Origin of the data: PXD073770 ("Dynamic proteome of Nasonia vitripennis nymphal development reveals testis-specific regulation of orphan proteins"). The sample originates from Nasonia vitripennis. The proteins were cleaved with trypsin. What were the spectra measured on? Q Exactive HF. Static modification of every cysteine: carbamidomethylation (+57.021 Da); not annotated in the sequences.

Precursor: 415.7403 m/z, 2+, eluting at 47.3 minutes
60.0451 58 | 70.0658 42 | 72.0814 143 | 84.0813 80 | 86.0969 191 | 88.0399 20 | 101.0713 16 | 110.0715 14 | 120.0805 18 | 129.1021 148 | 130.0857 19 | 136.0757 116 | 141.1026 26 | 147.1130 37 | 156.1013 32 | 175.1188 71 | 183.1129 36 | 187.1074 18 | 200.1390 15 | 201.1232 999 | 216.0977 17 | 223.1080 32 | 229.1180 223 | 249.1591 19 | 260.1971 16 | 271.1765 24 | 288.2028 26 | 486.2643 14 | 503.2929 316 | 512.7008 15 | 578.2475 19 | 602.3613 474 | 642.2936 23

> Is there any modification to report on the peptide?
The answer is no.

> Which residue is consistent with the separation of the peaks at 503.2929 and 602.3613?
The spacing comes out at 99.0684. That corresponds to valine (V), residue mass 99.0684.

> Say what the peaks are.
y1 +R (175.1188), y2 +L (288.2028), y4 +SQ (503.2929), y5 +V (602.3613), b2 +DI (229.1180), y2-NH3 (271.1765), y4-NH3 (486.2643), a1 (88.0399), a2 (201.1232), int. VS (187.1074), int. SQ (216.0977), imm S (60.0451), imm V (72.0814), imm L/I (86.0969), imm Q (101.0713)

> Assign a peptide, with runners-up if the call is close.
{"DIVSQLR": "85%"}

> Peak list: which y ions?
y1, y2, y4 and y5.